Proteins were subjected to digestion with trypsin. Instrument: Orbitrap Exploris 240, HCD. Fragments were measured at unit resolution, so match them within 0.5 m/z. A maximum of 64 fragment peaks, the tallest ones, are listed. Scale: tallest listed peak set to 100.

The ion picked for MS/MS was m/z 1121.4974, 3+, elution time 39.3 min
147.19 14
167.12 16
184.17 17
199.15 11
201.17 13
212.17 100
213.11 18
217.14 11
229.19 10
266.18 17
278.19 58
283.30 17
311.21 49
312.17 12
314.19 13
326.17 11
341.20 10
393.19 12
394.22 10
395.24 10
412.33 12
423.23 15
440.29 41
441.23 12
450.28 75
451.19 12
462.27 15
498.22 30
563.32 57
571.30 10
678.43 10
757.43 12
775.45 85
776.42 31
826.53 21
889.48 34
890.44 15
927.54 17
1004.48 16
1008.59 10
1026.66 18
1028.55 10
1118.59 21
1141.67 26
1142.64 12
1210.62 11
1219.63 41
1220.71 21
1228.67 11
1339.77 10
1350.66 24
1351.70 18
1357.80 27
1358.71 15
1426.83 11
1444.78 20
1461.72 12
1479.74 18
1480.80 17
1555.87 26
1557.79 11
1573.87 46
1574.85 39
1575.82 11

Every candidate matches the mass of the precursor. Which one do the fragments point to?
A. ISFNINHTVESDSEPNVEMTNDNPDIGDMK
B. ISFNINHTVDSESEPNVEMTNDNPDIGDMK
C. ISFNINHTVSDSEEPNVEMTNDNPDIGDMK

B, peptide ISFNINHTVDSESEPNVEMTNDNPDIGDMK.

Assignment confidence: 99%
Labelled peaks: 147.19 y1, 278.19 y2, 393.19 y3, 450.28 y4, 563.32 y5, 678.43 y6, 775.45 y7, 889.48 y8, 1004.48 y9, 1118.59 y10, 1219.63 y11, 1350.66 y12, 1479.74 y13, 201.17 b2, 462.27 b4, 826.53 b7, 927.54 b8, 1026.66 b9, 1141.67 b10, 571.30 b10²⁺, 1228.67 b11, 1357.80 b12, 1444.78 b13, 1573.87 b14, 757.43 y7-H2O, 1461.72 y13-H2O, 1008.59 b9-H2O, 1339.77 b12-H2O, 1426.83 b13-H2O, 1555.87 b14-H2O, 451.19 y4 M+1, 776.42 y7 M+1, 890.44 y8 M+1, 1142.64 b10 M+1, 1220.71 y11 M+1, 1351.70 y12 M+1, 1358.71 b12 M+1, 1480.80 y13 M+1, 1574.85 b14 M+1